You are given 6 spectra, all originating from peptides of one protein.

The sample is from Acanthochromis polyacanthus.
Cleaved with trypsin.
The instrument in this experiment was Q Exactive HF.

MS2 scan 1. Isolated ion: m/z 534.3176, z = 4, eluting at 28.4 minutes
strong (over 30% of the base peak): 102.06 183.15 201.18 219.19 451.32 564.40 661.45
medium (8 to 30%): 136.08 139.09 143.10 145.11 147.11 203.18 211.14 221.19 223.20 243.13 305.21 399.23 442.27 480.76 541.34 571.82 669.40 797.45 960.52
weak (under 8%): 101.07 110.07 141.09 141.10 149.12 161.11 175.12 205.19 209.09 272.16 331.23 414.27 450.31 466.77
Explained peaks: y_1 (451.32); internal PL-CO (183.15); y_3 (661.45); Imm-E (102.06); y_2 (564.40); b_1 (442.27); Imm-Y (136.08); b_2 (541.34); b_3 (669.40); b_5++ (480.76); b_4 (797.45); tag ion (305.21); b_4++ (399.23); b_7-H2O++ (571.82); internal PL (211.14); internal LE (243.13); b_5 (960.52); Imm-H (110.07); y_3++ (331.23); internal LSA (272.16); Imm-Q (101.07); a_1 (414.27)
Peptide call: [iTRAQ8plex]-HVQQYLSALEPLK[iTRAQ8plex]
Reliability: 0.99

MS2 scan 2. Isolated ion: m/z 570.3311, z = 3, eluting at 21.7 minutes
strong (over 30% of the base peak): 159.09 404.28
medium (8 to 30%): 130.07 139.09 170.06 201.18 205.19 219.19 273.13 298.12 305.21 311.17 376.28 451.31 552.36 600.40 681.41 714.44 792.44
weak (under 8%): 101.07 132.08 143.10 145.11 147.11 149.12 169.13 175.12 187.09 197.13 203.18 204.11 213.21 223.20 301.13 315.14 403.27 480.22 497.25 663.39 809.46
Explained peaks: b_1 (404.28); Imm-W (159.09); b_4 (714.44); y_2 (552.36); tag ion (305.21); y_3 (681.41); y_1 (451.31); internal PVN (311.17); a_1 (376.28); b_3 (600.40); y_4-NH3 (792.44); internal NW-CO (273.13); internal PV-CO (169.13); y_3-H2O (663.39); internal PV (197.13); internal NW (301.13); Imm-Q (101.07); y_4 (809.46); internal WQ (315.14)
Peptide call: [iTRAQ8plex]-VPVNWQETK[iTRAQ8plex]
Reliability: 0.99

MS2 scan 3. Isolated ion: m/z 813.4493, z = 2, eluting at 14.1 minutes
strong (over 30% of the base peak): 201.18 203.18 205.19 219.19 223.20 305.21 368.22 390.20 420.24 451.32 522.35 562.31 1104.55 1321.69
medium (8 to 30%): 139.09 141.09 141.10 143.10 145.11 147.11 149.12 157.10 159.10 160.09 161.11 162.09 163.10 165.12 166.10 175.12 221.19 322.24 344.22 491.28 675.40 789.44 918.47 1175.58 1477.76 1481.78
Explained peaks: b_1 (420.24); y_2 (522.35); tag ion (305.21); b_8 (1104.55); b_3 (562.31); y_1 (451.32); b_4 (675.40); b_6 (918.47); b_2 (491.28); b_5 (789.44); b_9 (1175.58)
Peptide call: [iTRAQ8plex]-DAAINEADAK[iTRAQ8plex]
Reliability: 0.99

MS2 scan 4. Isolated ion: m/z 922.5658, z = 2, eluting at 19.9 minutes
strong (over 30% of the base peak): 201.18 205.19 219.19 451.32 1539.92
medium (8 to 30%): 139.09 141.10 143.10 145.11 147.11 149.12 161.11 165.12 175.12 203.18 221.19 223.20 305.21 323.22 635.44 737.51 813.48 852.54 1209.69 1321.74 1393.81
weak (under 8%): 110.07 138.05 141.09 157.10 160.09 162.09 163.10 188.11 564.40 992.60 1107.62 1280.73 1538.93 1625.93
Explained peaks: y_1 (451.32); y_3 (635.44); b_2 (852.54); tag ion (305.21); b_5 (1209.69); b_1 (737.51); b_7 (1393.81); y_7 (1107.62); y_6 (992.60); y_2 (564.40); b_6 (1280.73)
Peptide call: [iTRAQ8plex]-K[iTRAQ8plex]DELDALK[iTRAQ8plex]
Reliability: 0.99

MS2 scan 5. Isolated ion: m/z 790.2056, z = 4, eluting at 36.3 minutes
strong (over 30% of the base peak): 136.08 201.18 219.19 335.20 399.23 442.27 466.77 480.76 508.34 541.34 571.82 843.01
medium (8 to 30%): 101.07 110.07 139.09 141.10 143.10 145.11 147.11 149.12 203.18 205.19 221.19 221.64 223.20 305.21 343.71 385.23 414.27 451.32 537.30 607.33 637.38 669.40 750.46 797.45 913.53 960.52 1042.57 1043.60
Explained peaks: b_4++ (399.23); b_5++ (480.76); b_1 (442.27); b_7-H2O++ (571.82); y_2 (508.34); Imm-Y (136.08); b_3++ (335.20); b_2 (541.34); y_9++ (843.01); b_3 (669.40); y_3 (637.38); b_8-H2O++ (607.33); b_4 (797.45); tag ion (305.21); Imm-H (110.07); y_4 (750.46); y_1 (451.32); b_6++ (537.30); b_5 (960.52); Imm-Q (101.07); b_1++ (221.64); a_1 (414.27); y_5 (913.53); y_6 (1042.57)
Peptide call: [iTRAQ8plex]-HVQQYLSALEPLK[iTRAQ8plex]EYLEGK[iTRAQ8plex]
Reliability: 0.99

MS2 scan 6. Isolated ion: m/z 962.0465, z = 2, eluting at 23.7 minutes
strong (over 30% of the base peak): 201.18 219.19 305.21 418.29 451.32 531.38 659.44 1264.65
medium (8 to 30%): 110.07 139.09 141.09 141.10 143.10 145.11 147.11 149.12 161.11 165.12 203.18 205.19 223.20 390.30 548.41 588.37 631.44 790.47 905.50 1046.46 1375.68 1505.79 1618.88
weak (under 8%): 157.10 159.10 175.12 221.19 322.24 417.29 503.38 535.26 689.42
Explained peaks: b_1 (418.29); b_3 (659.44); b_2 (531.38); y_8 (1264.65); tag ion (305.21); y_1 (451.32); a_1 (390.30); y_2 (588.37); y_10 (1505.79); y_4 (790.47); y_5 (905.50); Imm-H (110.07); y_9-NH3 (1375.68); a_3 (631.44); a_2 (503.38); y_3 (689.42)
Peptide call: [iTRAQ8plex]-ILQPFDDTTHK[iTRAQ8plex]
Reliability: 0.99

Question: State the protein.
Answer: Apolipoprotein A-I-1-like (A0A3Q1F658).

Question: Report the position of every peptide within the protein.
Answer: ILQPFDDTTHK (41-51), DAAINEADAK (55-64), HVQQYLSALEPLK (115-127), HVQQYLSALEPLKEYLEGK (115-133), KDELDALK (134-141), VPVNWQETK (155-163).

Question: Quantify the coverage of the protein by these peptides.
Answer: covered=57; length=234 residues; coverage=24%